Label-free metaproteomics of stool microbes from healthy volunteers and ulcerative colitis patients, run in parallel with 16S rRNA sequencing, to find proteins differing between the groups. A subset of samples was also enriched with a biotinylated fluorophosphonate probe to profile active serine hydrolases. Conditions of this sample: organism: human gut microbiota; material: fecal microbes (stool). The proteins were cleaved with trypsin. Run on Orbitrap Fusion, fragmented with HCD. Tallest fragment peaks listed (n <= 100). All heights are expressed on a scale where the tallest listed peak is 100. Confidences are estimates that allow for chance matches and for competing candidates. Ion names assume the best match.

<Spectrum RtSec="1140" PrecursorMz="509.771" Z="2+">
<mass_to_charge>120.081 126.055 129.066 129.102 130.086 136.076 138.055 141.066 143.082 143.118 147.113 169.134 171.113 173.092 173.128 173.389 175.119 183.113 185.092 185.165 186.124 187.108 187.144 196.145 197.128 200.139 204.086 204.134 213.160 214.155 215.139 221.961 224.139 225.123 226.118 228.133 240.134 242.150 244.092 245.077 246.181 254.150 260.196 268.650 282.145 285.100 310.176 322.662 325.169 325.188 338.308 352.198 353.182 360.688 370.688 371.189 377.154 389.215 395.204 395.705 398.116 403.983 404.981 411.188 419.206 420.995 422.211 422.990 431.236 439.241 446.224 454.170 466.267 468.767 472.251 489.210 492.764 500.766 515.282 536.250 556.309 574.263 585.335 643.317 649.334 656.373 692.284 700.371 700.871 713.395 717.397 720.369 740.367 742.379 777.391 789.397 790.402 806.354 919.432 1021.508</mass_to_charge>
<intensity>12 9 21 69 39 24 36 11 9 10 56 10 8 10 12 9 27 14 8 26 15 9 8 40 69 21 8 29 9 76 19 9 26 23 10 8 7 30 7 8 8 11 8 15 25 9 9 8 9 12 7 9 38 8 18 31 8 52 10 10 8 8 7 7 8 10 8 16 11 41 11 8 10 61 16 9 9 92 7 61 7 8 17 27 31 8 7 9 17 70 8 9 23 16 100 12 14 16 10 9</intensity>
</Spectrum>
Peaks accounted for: y8 777.391; precursor-H2O²⁺ 500.766; a2 214.155; y8-CH4SO 713.395; y1-H2O 129.102; y5 536.250; y1 147.113; y4 389.215; y1-NH3 130.086; b4-NH3 353.182; y6 649.334; b2 242.150; y2 204.134; b2-H2O 224.139; b3-NH3 282.145; b2-NH3 225.123; y6-CH4SO 585.335; y5-CH4SO 472.251; y2-H2O 186.124; b5-NH3 466.267; y7 720.369; y6²⁺ 325.169; b4-H2O 352.198; y2-NH3 187.108; y7-CH4SO 656.373; y7²⁺ 360.688
ID: QIGALM[Oxidation]GQGK
ID confidence: 0.99
Mods: oxidation on M6 | Molecular formula: C42H75N13O14S | Theoretical neutral mass: 1017.5277 Da | Cleavages seen: 7 of 9 | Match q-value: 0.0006